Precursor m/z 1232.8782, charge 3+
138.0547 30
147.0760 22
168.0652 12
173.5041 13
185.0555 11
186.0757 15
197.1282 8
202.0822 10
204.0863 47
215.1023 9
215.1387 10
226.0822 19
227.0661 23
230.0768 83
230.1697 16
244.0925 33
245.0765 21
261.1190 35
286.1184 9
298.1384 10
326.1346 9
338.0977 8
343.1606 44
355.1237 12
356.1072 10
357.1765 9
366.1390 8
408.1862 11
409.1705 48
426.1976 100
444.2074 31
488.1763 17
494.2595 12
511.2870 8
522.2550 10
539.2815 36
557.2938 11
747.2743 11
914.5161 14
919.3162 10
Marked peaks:
147.08	y1+ +Q
261.12	y2+ +N
230.08	b2+ +DN
343.16	b3+ +L
444.21	b4+ +T
557.29	b5+ +L
244.09	y2-NH3+
326.13	b3-NH3+
426.20	b4-H2O+
539.28	b5-H2O+
202.08	a2+
197.13	LT-H2O internal
215.10	DV internal
215.14	LT internal
227.07	ED-H2O internal
245.08	ED internal
357.18	LQD internal
230.17	intact tag
Match: DNLTLWTSDM[Oxidation]QGDGEEQNK[TMT6plex]EALQDVEDENQ
Match confidence: tentative
Lower-ranked matches: DNLTLW[Oxidation]TSDMQGDGEEQNK[TMT6plex]EALQDVEDENQ, doubtful
Positional isomers that this scan does not fully resolve.

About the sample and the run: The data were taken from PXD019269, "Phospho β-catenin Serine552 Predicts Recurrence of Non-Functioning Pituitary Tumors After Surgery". The analysed material came from Homo sapiens. Proteins were digested with trypsin. MS2 spectra: HCD, acquired on LTQ Orbitrap.